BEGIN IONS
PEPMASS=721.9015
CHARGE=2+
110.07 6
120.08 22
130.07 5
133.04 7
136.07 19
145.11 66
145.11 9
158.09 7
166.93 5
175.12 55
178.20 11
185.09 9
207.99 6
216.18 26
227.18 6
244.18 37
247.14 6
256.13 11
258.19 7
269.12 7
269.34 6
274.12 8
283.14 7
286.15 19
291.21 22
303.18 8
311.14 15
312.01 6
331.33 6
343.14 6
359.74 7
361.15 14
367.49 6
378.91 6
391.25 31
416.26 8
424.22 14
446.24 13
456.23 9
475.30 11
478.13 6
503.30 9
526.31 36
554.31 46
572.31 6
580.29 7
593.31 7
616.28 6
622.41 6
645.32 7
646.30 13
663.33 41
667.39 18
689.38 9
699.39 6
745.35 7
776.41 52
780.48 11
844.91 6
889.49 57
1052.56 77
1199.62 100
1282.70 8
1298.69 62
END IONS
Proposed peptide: (itraq4)-VFYILC(cam)SLQR - 99%
Modified residues: an iTRAQ 4-plex tag on the N-terminus and carbamidomethylation on C6
Error: +0.8 ppm
Explained intensity: 73%
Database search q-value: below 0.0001
Measured neutral mass: 1441.788 Da
Interpreted peaks: 120.08 -> F immonium | 133.04 -> C(cam) immonium | 136.07 -> Y immonium | 145.11 -> tag ion | 158.09 -> y1-NH3 | 175.12 -> y1 | 216.18 -> a1 | 227.18 -> IL internal | 244.18 -> b1 | 274.12 -> LC(cam) internal | 283.14 -> FY-CO internal | 286.15 -> y2-NH3 | 303.18 -> y2 | 311.14 -> FY internal | 343.14 -> LC(cam)S-H2O internal | 361.15 -> LC(cam)S internal | 391.25 -> b2 | 416.26 -> y3 | 424.22 -> FYI internal | 503.30 -> y4 | 526.31 -> a3 | 554.31 -> b3 | 645.32 -> y5-H2O | 646.30 -> y5-NH3 | 663.33 -> y5 | 667.39 -> b4 | 776.41 -> y6 | 780.48 -> b5 | 889.49 -> y7 | 1052.56 -> y8 | 1199.62 -> y9

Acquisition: The sample material stems from Mus musculus. Digestion protease: trypsin. Recorded on Q Exactive.